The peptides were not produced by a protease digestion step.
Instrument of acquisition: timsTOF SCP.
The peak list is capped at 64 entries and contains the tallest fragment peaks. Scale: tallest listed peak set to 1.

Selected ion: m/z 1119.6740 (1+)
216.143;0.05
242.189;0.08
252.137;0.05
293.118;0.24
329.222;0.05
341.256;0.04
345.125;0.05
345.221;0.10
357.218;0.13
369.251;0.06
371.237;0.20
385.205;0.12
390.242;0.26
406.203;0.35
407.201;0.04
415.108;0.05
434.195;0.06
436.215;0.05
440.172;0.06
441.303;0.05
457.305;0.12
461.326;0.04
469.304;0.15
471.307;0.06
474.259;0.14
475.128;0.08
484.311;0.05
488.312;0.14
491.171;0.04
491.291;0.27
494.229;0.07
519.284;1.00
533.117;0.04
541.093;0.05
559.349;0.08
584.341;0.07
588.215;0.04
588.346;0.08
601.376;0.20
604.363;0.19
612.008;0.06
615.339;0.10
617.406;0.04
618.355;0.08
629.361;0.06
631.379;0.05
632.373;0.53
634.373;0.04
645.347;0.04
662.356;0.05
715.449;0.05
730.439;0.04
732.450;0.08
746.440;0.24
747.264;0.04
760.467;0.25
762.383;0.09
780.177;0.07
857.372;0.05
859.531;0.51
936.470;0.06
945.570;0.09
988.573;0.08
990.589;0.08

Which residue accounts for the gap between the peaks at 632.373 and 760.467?
The spacing of 128.094 matches lysine (K), whose residue mass is 128.095.

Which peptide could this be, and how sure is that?
ILYELKVEL
Probability correct: 0.99

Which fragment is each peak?
| m/z | ion |
|---|---|
| 341.256 | LKV internal |
| 357.218 | KVE internal |
| 371.237 | ELK internal |
| 390.242 | b3 |
| 406.203 | LYE internal |
| 407.201 | LYE internal isotope |
| 488.312 | y4 |
| 491.291 | a4 |
| 519.284 | b4 |
| 632.373 | b5 |
| 730.439 | y6 |
| 760.467 | b6 |
| 859.531 | b7 |
| 988.573 | b8 |